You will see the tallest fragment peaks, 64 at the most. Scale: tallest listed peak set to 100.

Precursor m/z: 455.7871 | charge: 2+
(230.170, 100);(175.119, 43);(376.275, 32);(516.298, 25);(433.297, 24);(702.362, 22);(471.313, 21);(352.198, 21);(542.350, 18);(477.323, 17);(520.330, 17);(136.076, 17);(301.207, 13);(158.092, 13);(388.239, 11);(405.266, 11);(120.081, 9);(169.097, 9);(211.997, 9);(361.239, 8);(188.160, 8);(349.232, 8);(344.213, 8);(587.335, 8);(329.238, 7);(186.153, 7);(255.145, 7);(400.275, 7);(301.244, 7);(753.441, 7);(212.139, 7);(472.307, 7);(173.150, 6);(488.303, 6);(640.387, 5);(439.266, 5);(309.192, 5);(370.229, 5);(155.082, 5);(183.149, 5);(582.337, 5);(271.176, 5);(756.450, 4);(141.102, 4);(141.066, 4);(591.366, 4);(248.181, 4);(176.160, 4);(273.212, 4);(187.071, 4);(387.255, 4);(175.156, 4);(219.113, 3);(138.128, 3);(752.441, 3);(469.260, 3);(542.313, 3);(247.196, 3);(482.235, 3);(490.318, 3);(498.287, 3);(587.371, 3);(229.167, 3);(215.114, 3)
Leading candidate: (tmt)-VAAAPPR, 0.99
Intensity explained: 38%
Cleavages seen: 5 of 6
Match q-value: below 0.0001
Protein match: Cdc42 effector protein 4 (Cdc42ep4, Q9JM96)
Protein's organism: Mus musculus
Stretches of unproven order: none
Fragment ions: 230.170 = whole tag | 175.119 = y1 | 471.313 = b3 | 352.198 = y3-NH3 | 542.350 = b4 | 158.092 = y1-NH3 | 329.238 = b1 | 255.145 = y2-NH3 | 400.275 = b2 | 301.244 = a1 | 582.337 = y6

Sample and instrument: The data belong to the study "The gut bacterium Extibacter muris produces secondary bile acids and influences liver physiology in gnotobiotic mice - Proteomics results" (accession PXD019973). Organism(s): Mus musculus. Sample details: material: liver. The protein sample was treated with trypsin for digestion. Instrument for these spectra: Q Exactive HF.